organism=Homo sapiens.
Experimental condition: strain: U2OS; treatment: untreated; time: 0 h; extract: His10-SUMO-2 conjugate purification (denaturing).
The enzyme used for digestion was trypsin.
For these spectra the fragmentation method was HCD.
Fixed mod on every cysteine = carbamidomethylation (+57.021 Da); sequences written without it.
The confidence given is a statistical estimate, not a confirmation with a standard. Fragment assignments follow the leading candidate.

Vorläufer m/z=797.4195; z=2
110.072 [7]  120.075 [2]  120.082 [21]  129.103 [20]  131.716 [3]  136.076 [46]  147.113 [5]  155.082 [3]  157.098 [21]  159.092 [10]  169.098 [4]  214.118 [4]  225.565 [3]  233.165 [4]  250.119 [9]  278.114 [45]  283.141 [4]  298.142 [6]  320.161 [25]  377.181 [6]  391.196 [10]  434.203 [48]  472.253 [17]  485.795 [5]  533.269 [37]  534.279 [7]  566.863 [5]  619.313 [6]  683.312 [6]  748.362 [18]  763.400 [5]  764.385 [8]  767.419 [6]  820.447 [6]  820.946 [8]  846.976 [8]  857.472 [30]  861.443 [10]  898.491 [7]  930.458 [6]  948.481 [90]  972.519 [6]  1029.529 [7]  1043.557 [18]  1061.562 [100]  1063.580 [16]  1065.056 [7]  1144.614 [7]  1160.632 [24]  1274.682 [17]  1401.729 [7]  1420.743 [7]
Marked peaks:
147.113,y1
472.253,y4
619.313,y5
748.362,y6
861.443,y7
948.481,y8
1061.562,y9
1160.632,y10
1274.682,y11
157.098,b1
320.161,b2
434.203,b3
533.269,b4
930.458,y8-18
1043.557,y9-18
129.103,a1
214.118,int(NV)
250.119,int(YN-28)
278.114,int(YN)
377.181,int(YNV)
110.072,immonium H
120.082,immonium F
136.076,immonium Y
Matches:
1) (+43.01)-LYNVISLEFSHTK [99%]
Formula: C73H112N18O22
From protein: Lysine-specific demethylase 2B (KDM2B, Q8NHM5)
Taxon: Homo sapiens